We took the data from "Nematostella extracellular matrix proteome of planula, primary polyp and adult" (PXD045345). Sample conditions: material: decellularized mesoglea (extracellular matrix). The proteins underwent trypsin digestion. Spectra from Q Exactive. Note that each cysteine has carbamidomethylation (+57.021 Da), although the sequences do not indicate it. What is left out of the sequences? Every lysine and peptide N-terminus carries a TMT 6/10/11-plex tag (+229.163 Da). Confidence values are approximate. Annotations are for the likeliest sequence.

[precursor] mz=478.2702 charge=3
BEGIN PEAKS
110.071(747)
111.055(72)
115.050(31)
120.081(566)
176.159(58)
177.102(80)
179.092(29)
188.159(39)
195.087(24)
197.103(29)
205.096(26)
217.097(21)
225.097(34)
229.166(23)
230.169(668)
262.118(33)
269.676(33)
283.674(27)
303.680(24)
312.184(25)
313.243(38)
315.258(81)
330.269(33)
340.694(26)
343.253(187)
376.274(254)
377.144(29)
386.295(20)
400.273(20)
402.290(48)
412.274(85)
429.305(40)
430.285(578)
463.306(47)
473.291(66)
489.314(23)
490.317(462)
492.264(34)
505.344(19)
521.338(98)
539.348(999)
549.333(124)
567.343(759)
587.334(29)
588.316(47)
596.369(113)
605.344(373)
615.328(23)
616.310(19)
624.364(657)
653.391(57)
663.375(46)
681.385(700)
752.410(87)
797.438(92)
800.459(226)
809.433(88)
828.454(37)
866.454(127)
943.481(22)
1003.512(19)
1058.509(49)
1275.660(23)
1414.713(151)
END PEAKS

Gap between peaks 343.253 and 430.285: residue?
That is a gap of 87.032, so it matches serine (S) (residue mass 87.032).

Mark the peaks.
376.274 y1
490.317 y2
605.344 y3
752.410 y4
809.433 y5
866.454 y6
1003.512 y7
343.253 b1
430.285 b2
567.343 b3
624.364 b4
681.385 b5
828.454 b6
943.481 b7
473.291 y2-NH3
587.334 y3-H2O
588.316 y3-NH3
412.274 b2-H2O
549.333 b3-H2O
303.680 b4-H2O 2+
663.375 b5-H2O
315.258 a1
402.290 a2
539.348 a3
596.369 a4
653.391 a5
800.459 a6
115.050 int. GG
177.102 int. GF-CO
195.087 int. HG
197.103 int. SH-CO
205.096 int. GF
225.097 int. SH
262.118 int. GGF
377.144 int. FDN
110.071 imm H
120.081 imm F
230.169 tag ion

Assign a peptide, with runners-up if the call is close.
  ISHGGFDNK, probability 0.99

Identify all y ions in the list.
y1, y2, y3, y4, y5, y6 and y7.

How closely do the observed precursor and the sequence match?
A theoretical m/z of 478.2698 puts the error at +0.8 ppm.

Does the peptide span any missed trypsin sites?
Count: 0.

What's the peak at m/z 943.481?
For m/z 943.481, the assignment is b7: the first 7 residues (ISHGGFD), charge 1+.